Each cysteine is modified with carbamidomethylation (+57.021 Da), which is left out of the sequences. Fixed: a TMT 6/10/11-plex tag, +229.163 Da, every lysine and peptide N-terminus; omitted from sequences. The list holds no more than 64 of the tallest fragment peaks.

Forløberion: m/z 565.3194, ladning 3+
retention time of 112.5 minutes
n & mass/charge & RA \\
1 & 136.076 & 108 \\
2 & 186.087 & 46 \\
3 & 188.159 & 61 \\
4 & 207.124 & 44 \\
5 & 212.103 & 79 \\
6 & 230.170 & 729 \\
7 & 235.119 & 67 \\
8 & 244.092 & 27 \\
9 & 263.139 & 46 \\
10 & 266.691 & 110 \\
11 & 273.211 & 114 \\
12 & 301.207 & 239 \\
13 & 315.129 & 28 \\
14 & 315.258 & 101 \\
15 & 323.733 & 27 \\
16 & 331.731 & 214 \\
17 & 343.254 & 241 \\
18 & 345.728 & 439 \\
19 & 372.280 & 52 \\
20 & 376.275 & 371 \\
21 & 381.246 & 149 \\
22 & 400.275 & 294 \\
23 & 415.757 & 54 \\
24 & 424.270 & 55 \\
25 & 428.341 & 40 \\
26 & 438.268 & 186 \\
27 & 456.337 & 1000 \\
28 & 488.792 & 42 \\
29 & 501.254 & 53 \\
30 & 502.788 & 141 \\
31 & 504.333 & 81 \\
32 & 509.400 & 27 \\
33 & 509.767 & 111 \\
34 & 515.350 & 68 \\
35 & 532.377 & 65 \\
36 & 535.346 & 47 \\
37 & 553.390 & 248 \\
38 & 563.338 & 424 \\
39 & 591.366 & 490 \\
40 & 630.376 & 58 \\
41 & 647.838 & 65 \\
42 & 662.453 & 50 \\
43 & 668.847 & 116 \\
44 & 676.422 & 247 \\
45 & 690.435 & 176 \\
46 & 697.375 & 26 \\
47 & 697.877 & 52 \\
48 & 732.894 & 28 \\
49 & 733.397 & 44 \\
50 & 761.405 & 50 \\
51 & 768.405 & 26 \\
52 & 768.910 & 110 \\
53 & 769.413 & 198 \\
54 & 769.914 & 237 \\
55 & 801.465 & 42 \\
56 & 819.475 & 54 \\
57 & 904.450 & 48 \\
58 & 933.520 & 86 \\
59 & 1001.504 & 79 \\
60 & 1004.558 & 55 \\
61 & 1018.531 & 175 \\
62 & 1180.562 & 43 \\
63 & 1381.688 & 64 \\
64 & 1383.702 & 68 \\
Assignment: AVYLPNCDRK (prob. 0.99)
PTMs: only the fixed ones
Chemical formula: C69[13C]8H126N18[15N]2O20S
Error: -1.4 ppm
Matched intensity: 39%
Backbone bonds with an ion: 6 of 9
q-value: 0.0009
Peak annotations: 136.08 Imm-Y, 230.17 whole tag, 266.69 y2++, 273.21 a1, 301.21 b1, 372.28 a2, 376.28 y1, 400.28 b2, 501.25 y6-NH3++, 509.77 y6++, 515.35 y2-NH3, 532.38 y2, 535.35 a3, 563.34 b3, 630.38 y3-NH3, 647.84 y8++, 676.42 b4, 697.38 y9++, 904.45 y5-NH3, 1001.50 y6-NH3, 1018.53 y6
Looks chimeric with: LLPHANEVSQK (3+, m/z 565.34): 456.34 b2, 504.33 y2, 553.39 b3, 591.37 y3, 690.44 y4, 819.48 y5, 933.52 y6, 1004.56 y7

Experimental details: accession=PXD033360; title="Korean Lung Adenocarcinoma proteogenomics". Source organism: Homo sapiens. Conditions of this sample: material: lung tissue; clinical group: never-smoker lung adenocarcinoma without EGFR or ALK alteration; extract: tryptic peptides, high-pH reversed-phase fraction, global proteome; fraction: 12. Digestion of the proteins employed trypsin. The fragmentation method was HCD, and the measurements were made on Q Exactive.